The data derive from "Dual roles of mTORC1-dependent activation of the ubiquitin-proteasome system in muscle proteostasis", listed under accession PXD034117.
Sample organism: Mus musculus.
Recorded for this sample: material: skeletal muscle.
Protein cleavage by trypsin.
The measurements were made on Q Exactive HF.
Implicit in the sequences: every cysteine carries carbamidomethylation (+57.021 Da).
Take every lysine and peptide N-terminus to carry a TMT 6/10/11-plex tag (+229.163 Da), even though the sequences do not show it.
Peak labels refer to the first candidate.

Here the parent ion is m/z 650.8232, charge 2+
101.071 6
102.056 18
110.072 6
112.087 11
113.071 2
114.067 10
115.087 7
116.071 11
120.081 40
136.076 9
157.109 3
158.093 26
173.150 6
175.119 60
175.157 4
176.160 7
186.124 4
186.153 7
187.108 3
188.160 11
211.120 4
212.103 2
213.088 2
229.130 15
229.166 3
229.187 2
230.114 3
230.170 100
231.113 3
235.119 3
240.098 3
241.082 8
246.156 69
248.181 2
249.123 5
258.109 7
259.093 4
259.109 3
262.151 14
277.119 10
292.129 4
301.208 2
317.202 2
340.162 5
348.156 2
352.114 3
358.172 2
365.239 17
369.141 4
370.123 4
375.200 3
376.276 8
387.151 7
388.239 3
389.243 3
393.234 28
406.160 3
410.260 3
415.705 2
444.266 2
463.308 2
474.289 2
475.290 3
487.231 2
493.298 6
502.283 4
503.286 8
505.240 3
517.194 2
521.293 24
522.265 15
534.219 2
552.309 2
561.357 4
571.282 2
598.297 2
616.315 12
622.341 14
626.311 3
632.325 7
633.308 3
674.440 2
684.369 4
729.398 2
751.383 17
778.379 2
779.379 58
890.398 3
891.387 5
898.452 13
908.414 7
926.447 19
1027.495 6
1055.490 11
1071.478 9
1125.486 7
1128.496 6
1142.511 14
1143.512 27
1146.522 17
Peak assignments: [(175.12, "y1 +R"), (246.16, "y2 +A"), (375.20, "y3 +E"), (522.27, "y4 +F"), (908.41, "y7 +QEE"), (393.23, "b1 +Y"), (521.29, "b2 +Q"), (779.38, "b4 +EE"), (926.45, "b5 +F"), (1055.49, "b6 +E"), (157.11, "y1-H2O"), (158.09, "y1-NH3"), (229.13, "y2-NH3"), (358.17, "y3-NH3"), (505.24, "y4-NH3"), (890.40, "y7-H2O"), (891.39, "y7-NH3"), (503.29, "b2-H2O"), (632.33, "b3-H2O"), (633.31, "b3-NH3"), (365.24, "a1"), (493.30, "a2"), (622.34, "a3"), (751.38, "a4"), (898.45, "a5"), (1027.50, "a6"), (230.11, "internal-QE-CO"), (240.10, "internal-QE-H2O"), (241.08, "internal-EE-H2O"), (249.12, "internal-EF-CO"), (258.11, "internal-QE"), (259.09, "internal-EE"), (259.11, "internal-EF-H2O"), (277.12, "internal-EF"), (348.16, "internal-FEA"), (369.14, "internal-QEE-H2O"), (387.15, "internal-QEE"), (406.16, "internal-EEF"), (534.22, "internal-QEEF"), (101.07, "imm. Q"), (102.06, "imm. E"), (112.09, "imm. R-NH3"), (120.08, "imm. F"), (136.08, "imm. Y"), (230.17, "whole tag")]
Proposed peptide: YQEEFEAR
How sure: very high
Modified residues: only the fixed ones
Formula: C55[13C]4H86N13[15N]O19
Protein: Heat shock protein beta-3 (Hspb3, Q9QZ57)
Location: 16-23
Organism: Mus musculus
Observed mass: 1299.632 Da
Residues whose order the peaks leave open: none